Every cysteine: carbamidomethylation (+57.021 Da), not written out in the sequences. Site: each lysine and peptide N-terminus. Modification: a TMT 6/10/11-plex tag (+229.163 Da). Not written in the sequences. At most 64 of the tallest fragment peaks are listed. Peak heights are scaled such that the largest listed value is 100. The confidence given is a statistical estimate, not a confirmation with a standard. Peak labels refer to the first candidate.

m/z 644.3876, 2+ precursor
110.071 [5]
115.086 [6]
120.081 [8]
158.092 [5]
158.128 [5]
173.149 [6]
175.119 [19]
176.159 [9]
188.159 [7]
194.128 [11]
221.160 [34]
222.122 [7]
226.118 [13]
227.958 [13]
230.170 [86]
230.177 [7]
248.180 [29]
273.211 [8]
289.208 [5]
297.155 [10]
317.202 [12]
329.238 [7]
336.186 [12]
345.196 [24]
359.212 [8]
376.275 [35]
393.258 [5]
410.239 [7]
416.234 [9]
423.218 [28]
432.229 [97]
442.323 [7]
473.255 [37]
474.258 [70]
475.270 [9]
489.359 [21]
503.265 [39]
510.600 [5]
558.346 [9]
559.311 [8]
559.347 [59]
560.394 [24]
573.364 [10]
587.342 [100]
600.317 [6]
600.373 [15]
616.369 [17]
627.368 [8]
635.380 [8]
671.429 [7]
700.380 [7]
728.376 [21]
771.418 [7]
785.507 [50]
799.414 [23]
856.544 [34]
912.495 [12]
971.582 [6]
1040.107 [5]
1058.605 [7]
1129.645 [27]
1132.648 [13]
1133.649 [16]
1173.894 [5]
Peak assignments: [(376.275, "y1 +K"), (489.359, "y2 +L"), (560.394, "y3 +A"), (785.507, "y5 +PQ"), (393.258, "y5^2"), (856.544, "y6 +A"), (317.202, "b1 +S"), (432.229, "b2 +D"), (503.265, "b3 +A"), (600.317, "b4 +P"), (728.376, "b5 +Q"), (799.414, "b6 +A"), (912.495, "b7 +L"), (671.429, "y4-NH3"), (289.208, "a1"), (475.270, "a3"), (700.380, "a5"), (771.418, "a6"), (635.380, "p-H2O^2"), (297.155, "internal-APQ"), (410.239, "internal-PQAL"), (230.170, "cleaved tag")]
Assignment: SDAPQALK
Estimated probability: 99%
PTMs: only the fixed ones
Molecular formula: C51[13C]8H100N12[15N]2O17
Monoisotopic mass: 1286.7600 Da
Error: +0.5 ppm
Bond coverage: 7 of 7
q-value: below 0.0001
Neutral mass: 1286.761 Da
Order not fixed by the main ion series: none

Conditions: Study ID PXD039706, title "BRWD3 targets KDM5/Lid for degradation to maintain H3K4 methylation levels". Sample source (organism): Drosophila melanogaster. The peptides come from proteins digested with trypsin. How were the spectra acquired? On Orbitrap Fusion, using HCD.